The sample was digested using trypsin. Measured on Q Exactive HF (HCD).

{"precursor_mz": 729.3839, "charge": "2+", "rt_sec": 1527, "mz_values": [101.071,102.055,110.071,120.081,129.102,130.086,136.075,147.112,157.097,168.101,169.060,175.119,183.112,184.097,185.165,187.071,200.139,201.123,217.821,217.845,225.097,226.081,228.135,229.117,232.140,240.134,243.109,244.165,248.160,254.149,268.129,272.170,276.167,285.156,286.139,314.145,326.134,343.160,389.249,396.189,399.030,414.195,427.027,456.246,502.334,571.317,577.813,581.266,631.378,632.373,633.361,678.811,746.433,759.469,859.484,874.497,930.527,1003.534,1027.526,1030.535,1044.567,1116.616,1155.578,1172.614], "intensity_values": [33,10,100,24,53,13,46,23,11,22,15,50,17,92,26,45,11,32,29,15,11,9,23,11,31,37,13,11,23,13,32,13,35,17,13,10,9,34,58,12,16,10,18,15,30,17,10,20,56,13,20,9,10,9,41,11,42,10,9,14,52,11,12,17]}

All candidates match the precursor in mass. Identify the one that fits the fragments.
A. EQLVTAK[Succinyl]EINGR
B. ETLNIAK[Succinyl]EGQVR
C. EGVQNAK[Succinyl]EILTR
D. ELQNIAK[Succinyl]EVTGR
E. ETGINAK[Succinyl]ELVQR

The answer is EGVQNAK[Succinyl]EILTR, option C. Ion types: b and y; matched: 3 for A, 2 for B, 12 for C, 2 for D and 2 for E.

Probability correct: 99%
Fragment assignments: Imm-Q (101.071); a1 (102.055); b2-H2O (169.060); y1 (175.119); b2 (187.071); b3-H2O (268.129); y2 (276.167); int GVQ (285.156); b3 (286.139); int QNA (314.145); y3 (389.249); b4-H2O (396.189); b4 (414.195); y4 (502.334); y9-H2O^2+ (577.813); b6-H2O (581.266); y5 (631.378); y6 (859.484); y7 (930.527); y8 (1044.567); y9 (1172.614)